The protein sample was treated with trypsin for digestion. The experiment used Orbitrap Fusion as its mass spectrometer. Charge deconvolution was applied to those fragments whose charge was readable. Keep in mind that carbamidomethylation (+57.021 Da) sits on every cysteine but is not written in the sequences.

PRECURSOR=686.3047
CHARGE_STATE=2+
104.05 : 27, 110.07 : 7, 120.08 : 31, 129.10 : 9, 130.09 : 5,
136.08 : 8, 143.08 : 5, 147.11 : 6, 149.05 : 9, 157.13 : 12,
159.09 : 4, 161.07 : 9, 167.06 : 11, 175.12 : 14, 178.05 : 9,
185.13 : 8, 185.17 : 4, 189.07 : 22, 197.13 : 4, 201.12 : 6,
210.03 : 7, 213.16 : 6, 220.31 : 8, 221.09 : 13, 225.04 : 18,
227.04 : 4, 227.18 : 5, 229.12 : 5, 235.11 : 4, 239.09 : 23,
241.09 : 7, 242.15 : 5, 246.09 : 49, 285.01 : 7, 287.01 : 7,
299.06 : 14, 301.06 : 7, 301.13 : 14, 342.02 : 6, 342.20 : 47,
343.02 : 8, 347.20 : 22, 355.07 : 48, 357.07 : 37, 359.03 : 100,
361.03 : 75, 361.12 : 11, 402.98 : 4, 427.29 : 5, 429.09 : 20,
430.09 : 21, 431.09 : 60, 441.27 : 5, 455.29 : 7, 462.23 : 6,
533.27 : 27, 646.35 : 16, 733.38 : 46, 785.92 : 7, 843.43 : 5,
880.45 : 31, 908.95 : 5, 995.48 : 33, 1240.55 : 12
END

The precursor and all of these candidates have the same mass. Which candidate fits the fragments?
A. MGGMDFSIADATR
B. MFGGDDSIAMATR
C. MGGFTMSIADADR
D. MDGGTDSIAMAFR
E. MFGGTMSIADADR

Answer: A
b and y ions with a match: 11 for A, 3 for B, 4 for C, 3 for D and 2 for E.

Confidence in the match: high
What each peak is:
  175.12 y1+
  347.20 y3+
  462.23 y4+
  533.27 y5+
  646.35 y6+
  733.38 y7+
  880.45 y8+
  995.48 y9+
  1240.55 y12+
  189.07 b2+
  246.09 b3+
  161.07 a2+
  361.12 int GGMD
  104.05 imm M
  120.08 imm F